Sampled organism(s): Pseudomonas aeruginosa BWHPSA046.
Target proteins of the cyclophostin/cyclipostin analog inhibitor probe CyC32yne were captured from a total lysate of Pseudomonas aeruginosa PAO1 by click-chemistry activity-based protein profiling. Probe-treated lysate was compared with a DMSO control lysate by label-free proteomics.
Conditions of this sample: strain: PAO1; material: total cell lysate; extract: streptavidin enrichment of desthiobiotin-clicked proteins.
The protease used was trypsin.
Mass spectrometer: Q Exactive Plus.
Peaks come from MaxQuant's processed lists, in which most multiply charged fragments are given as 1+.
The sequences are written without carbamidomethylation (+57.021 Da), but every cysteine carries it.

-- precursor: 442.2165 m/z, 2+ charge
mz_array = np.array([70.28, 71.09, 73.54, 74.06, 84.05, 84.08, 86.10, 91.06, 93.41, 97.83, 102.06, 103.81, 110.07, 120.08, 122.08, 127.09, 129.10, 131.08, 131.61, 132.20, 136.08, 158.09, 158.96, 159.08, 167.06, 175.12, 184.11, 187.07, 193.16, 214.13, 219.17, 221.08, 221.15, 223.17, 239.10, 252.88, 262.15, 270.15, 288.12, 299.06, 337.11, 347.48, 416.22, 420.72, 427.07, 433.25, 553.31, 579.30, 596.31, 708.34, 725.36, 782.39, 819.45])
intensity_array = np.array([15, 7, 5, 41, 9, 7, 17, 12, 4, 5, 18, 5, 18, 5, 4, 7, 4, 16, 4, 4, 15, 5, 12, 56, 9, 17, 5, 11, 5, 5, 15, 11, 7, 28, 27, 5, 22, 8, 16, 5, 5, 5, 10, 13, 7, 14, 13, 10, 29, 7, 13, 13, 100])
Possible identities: {"TGEYK[+43.0058]SR": "90%"}
Calculated monoisotopic mass: 882.4195 Da
Precursor error: -1.2 ppm
Cleavages seen: 6 of 6
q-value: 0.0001
Organism: Pseudomonas aeruginosa
Measured neutral mass: 882.418 Da
Order taken from the database: none
Interpreted peaks: 74.06 = a1; 84.05 = imm E-H2O; 102.06 = imm E; 131.08 = a2; 136.08 = imm Y; 158.09 = y1-NH3; 159.08 = b2; 175.12 = y1; 262.15 = y2; 288.12 = b3; 416.22 = y3-NH3; 433.25 = y3; 579.30 = y4-NH3; 596.31 = y4; 708.34 = y5-NH3; 725.36 = y5; 782.39 = y6